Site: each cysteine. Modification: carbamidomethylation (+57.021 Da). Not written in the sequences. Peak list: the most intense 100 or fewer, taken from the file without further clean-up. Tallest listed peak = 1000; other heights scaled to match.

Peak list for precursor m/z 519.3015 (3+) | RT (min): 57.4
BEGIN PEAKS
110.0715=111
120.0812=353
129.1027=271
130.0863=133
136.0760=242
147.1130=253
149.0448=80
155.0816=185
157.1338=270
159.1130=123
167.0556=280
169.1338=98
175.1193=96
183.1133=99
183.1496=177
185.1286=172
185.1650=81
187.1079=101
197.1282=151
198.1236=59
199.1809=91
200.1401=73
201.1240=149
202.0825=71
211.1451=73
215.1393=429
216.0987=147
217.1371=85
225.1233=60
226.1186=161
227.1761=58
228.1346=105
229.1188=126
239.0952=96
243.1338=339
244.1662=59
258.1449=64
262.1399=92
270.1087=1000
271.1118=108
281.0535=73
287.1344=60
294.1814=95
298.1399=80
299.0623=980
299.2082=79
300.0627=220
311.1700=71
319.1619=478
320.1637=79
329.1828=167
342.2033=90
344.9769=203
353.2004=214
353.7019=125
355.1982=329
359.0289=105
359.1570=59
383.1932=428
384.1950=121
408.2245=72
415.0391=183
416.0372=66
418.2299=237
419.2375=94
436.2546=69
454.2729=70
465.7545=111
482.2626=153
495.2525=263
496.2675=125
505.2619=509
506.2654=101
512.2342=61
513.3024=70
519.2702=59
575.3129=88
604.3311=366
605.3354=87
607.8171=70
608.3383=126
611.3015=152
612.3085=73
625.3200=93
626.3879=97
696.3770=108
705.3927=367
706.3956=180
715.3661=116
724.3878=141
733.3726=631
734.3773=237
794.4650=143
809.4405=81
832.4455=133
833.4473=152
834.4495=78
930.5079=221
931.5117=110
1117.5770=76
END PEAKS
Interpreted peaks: 147.1130 -> y1+ +K; 294.1814 -> y2+ +F; 408.2245 -> y3+ +N; 495.2525 -> y4+ +S; 608.3383 -> y5+ +I; 705.3927 -> y6+ +P; 353.2004 -> y6++; 833.4473 -> y8+ +GA; 930.5079 -> y9+ +P; 465.7545 -> y9++; 185.1286 -> b2+ +AL; 513.3024 -> b5+ +ITN; 626.3879 -> b6+ +L; 129.1027 -> y1-H2O+; 130.0863 -> y1-NH3+; 157.1338 -> a2+; 120.0812 -> imm F; 353.7019 -> y6++ iso1; 706.3956 -> y6+ iso1; 834.4495 -> y8+ iso1; 931.5117 -> y9+ iso1
Best candidate: ALITNLPGAPISNFK [0.99]
Chemical formula: C72H118N18O20
Calculated monoisotopic mass: 1554.8770 Da
Stretches of unproven order: A1-L2, I3-N5, G8-A9

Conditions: Peptides were produced with trypsin as the protease. The data were collected using HCD fragmentation.